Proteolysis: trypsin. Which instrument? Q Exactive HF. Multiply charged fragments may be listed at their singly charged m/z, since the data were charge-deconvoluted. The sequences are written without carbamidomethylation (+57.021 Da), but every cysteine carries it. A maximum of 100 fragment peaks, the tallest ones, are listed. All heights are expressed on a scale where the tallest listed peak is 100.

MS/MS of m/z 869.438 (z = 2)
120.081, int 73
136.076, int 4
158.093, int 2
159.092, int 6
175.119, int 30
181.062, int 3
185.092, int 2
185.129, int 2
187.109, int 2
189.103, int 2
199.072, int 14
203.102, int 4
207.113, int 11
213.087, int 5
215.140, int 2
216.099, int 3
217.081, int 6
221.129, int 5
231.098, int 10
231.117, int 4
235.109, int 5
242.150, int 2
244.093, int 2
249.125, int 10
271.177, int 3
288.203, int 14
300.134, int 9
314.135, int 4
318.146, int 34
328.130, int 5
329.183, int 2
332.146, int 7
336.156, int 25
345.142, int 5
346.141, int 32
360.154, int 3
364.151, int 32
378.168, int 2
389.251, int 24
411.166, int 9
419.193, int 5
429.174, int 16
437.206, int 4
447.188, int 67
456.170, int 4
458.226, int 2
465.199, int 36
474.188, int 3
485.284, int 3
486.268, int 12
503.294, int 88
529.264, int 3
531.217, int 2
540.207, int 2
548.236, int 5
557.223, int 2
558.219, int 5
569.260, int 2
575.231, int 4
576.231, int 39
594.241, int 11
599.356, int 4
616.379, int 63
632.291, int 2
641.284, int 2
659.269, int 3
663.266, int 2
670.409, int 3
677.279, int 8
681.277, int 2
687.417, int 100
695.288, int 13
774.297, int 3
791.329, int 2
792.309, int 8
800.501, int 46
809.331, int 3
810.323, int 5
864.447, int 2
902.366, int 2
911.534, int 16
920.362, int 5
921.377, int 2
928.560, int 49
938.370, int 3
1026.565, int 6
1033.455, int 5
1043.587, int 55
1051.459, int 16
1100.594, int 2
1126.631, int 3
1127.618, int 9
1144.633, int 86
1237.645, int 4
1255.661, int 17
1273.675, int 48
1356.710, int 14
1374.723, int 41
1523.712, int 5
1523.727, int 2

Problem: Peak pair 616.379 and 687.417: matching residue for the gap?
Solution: gap=71.038; residue=alanine (A); residue mass=71.037

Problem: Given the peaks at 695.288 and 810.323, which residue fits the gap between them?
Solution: The gap equals 115.035 and corresponds to aspartate (D), which has a residue mass of 115.027.

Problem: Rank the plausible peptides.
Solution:
* (+42.01)-SSFTETDQLAINTIR (prob. 0.99)

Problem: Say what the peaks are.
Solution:
m/z 687.417: y6
m/z 503.294: y4
m/z 1144.633: y10
m/z 120.081: immonium F
m/z 447.188: b4-H2O
m/z 616.379: y5
m/z 1043.587: y9
m/z 928.560: y8
m/z 1273.675: y11
m/z 800.501: y7
m/z 1374.723: y12
m/z 576.231: b5-H2O
m/z 465.199: b4
m/z 364.151: b3
m/z 346.141: b3-H2O
m/z 175.119: y1
m/z 336.156: a3
m/z 389.251: y3
m/z 1255.661: y11-H2O
m/z 1051.459: b9
m/z 911.534: y8-NH3
m/z 288.203: y2
m/z 1356.710: y12-H2O
m/z 199.072: b2-H2O
m/z 695.288: b6
m/z 486.268: y4-NH3
m/z 207.113: int. SF-CO
m/z 594.241: b5
m/z 231.098: int. TE
m/z 249.125: int. FT
m/z 1127.618: y10-NH3
m/z 677.279: b6-H2O
m/z 792.309: b7-H2O
m/z 332.146: int. TET
m/z 1026.565: y9-NH3
m/z 217.081: b2
m/z 213.087: int. TE-H2O
m/z 235.109: int. SF
m/z 345.142: int. TDQ
m/z 1033.455: b9-H2O
m/z 810.323: b7
m/z 920.362: b8-H2O
m/z 221.129: int. FT-CO
m/z 437.206: a4
m/z 203.102: int. TE-CO
m/z 314.135: int. TET-H2O
m/z 599.356: y5-NH3
m/z 271.177: y2-NH3
m/z 1126.631: y10-H2O
m/z 938.370: b8
m/z 485.284: y4-H2O
m/z 360.154: int. FTE-H2O
m/z 216.099: int. NT
m/z 244.093: int. DQ
m/z 329.183: int. INT
m/z 158.093: y1-NH3
m/z 215.140: int. TI
m/z 378.168: int. FTE
m/z 242.150: int. QL
m/z 458.226: int. TDQL
m/z 185.129: int. LA

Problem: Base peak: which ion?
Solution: The peak at m/z 687.417 comes from y6, that is, the last 6 residues (AINTIR), charge 1+.

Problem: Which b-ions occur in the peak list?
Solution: b2, b3, b4, b5, b6, b7, b8 and b9.